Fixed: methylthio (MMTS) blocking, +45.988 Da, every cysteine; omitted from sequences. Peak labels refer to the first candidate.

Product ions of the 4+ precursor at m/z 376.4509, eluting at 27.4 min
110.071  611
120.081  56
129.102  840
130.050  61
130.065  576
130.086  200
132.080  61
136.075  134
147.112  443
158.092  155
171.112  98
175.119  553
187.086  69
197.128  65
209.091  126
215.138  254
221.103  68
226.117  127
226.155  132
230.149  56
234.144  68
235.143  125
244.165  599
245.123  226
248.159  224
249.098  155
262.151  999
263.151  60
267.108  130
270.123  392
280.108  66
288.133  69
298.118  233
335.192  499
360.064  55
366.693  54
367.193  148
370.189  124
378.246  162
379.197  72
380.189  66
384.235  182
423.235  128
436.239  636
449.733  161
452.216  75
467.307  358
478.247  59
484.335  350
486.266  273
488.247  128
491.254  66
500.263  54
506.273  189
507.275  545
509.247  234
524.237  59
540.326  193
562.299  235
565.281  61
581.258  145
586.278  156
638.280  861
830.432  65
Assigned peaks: 110.071 imm H | 158.092 y(1)-NH3 | 175.119 y(1) | 215.138 a(2) | 245.123 y(2)-NH3 | 262.151 y(2) | 367.193 y(6)++ | 380.189 b(3) | 449.733 b(7)++ | 486.266 y(4)-H2O | 491.254 b(8)-H2O++ | 500.263 b(8)++ | 562.299 y(9)++ | 830.432 y(7)
Peptide: LEHHRPQTEISR
How sure: 99%
PTMs: none; Precursor error: -0.3 ppm; Bond coverage: 7 of 11; Protein match: Phosphatidylinositol 4-kinase STT4 (STT4, P37297); Protein's organism: Saccharomyces cerevisiae; Residues whose order the peaks leave open: L1-H3, H4-R5, E9-I10

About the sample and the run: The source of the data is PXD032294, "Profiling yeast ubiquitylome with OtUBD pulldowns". The analysed material came from Saccharomyces cerevisiae. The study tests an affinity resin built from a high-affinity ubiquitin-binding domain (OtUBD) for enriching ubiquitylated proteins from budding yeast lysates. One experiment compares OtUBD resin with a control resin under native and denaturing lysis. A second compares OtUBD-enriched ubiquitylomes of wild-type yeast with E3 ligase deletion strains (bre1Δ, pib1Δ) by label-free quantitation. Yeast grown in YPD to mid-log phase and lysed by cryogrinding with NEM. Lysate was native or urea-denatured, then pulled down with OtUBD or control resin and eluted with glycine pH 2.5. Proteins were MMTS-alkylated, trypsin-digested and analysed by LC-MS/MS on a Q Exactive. The sample: material: whole cell lysate, affinity pulldown eluate; medium: YPD; time: mid-exponential phase. The digestion used trypsin. Spectra were acquired on Q Exactive.